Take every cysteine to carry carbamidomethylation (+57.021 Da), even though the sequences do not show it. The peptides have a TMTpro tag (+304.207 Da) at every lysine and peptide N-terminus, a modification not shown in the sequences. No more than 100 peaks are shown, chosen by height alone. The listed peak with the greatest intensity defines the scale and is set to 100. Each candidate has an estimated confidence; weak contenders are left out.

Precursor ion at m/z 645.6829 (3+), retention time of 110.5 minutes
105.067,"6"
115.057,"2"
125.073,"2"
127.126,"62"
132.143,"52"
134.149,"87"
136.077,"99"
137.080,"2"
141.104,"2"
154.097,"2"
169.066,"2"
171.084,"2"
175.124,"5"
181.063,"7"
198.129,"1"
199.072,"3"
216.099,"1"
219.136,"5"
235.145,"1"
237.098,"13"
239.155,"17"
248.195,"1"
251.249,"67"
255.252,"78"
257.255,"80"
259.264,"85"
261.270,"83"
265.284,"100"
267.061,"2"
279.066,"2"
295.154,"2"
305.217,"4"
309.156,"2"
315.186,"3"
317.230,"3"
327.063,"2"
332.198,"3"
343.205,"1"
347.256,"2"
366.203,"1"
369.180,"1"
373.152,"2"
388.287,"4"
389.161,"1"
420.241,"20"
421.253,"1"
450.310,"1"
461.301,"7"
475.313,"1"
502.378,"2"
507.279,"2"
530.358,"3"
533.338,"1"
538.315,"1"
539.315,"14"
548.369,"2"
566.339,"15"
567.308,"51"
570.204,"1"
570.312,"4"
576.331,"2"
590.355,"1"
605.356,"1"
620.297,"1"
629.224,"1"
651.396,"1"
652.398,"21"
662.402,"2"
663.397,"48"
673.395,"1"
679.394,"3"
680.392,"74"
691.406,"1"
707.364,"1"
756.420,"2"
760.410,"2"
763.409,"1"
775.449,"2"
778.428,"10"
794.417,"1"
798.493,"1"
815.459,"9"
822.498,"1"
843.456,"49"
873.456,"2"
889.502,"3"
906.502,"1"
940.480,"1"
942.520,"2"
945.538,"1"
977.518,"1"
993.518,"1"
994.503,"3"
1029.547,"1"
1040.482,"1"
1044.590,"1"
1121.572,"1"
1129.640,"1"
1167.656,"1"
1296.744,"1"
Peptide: DFIYVSQDPKD (0.99)
PTMs: only the fixed ones
Elemental formula: C76[13C]14H137N15[15N]4O27
Calculated monoisotopic mass: 1934.0282 Da
Explained intensity: 48%
Bond coverage: 9 of 10
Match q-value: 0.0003
Stretches of unproven order: K10-D11
Labelled peaks: 127.126 reporter | 132.143 reporter | 134.149 reporter | 136.077 Y immonium | 137.080 Y immonium M+1 | 332.198 y3++ | 420.241 b1+ | 539.315 a2+ | 566.339 y2+ | 567.308 b2+ | 652.398 a3+ | 663.397 y3+ | 680.392 b3+ | 760.410 y4-H2O+ | 778.428 y4+ | 815.459 a4+ | 843.456 b4+ | 942.520 b5+ | 993.518 y6+ | 1029.547 b6+

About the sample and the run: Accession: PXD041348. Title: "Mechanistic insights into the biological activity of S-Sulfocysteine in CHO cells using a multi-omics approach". The sample is from Cricetulus griseus. Conditions of this sample: run type: fraction series; strain: CHO-K1 GS; material: cells; extract: tryptic peptides, high pH reversed-phase fraction; fraction: fraction 2. Digest: trypsin. Measured on timsTOF Pro.